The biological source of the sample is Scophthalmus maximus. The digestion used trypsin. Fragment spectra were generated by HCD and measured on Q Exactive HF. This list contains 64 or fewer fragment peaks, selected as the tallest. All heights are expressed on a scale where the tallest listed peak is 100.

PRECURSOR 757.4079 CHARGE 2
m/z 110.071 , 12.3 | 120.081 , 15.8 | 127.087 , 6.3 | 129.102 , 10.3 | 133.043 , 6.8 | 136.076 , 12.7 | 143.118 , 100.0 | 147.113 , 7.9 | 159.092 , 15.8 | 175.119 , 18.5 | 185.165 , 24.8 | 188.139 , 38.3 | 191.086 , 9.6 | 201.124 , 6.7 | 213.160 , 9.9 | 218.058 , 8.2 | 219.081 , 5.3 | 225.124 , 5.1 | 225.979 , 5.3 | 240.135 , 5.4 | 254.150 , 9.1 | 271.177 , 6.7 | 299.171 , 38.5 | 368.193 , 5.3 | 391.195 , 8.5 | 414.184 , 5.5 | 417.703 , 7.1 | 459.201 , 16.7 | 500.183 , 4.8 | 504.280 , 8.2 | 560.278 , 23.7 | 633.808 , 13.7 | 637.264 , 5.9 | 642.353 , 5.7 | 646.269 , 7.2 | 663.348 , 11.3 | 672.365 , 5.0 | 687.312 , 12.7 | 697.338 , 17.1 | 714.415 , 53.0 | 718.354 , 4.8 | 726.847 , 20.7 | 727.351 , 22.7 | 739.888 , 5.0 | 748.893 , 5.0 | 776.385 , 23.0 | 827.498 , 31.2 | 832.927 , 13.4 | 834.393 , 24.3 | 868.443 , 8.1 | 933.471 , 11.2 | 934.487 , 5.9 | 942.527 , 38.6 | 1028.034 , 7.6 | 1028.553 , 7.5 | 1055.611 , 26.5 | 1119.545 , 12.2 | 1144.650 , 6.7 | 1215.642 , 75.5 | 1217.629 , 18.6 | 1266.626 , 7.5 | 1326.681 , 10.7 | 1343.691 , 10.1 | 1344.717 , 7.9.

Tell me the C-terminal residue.
Arginine, written R.

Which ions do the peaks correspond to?
175.119: y_1 +R, 391.195: y_3 +SE, 504.280: y_4 +L, 714.415: y_6 +PI, 827.498: y_7 +L, 942.527: y_8 +D, 1055.611: y_9 +L, 1215.642: y_10 +C(cam), 1343.691: y_11 +Q, 299.171: b_2 +(cam)-LQ, 459.201: b_3 +C(cam), 687.312: b_5 +LD, 1326.681: y_11-NH3, 663.348: y_11-H2O^2+, 143.118: a_1, 271.177: a_2, 748.893: p-NH3^2+, 201.124: int LS, 133.043: immonium C(cam)

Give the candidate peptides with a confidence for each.
(cam)-LQC(cam)LDLPILSER
Chance of being right: 0.85

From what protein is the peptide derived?
Large ribosomal subunit protein bL17m (SMAX5B_011809, A0A2U9AXG1), residues 186 to 197 (other genes whose proteins hold it: 3).